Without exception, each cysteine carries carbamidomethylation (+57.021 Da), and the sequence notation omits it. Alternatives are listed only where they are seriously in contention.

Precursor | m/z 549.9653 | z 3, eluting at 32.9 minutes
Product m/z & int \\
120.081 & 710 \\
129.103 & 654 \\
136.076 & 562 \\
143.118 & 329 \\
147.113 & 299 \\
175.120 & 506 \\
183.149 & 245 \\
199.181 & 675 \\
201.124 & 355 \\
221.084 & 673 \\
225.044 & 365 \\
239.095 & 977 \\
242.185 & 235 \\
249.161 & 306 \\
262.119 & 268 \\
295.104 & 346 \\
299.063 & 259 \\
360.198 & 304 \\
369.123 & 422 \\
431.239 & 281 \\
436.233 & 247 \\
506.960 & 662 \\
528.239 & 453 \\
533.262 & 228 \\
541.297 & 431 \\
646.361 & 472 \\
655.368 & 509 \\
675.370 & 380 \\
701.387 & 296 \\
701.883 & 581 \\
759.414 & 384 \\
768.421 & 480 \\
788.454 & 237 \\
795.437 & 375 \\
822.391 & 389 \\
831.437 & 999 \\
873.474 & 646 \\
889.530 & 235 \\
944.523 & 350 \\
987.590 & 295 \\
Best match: IDQPLHLGITEAGGAR - 99%
PTMs: none
Elemental formula: C71H118N22O23
Neutral mass: 1646.874 Da
Order not shown by the fragments: I1-Q3, P4-L5, G8-E11
Fragment ions: 175.120 -> y1; 360.198 -> y4; 431.239 -> y5; 831.437 -> y9; 944.523 -> y10; 541.297 -> y11^2; 646.361 -> y13^2; 701.883 -> b14^2; 701.387 -> y14-H2O^2; 201.124 -> a2

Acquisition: The enzyme used for digestion was trypsin. Instrument: LTQ Orbitrap Elite, HCD.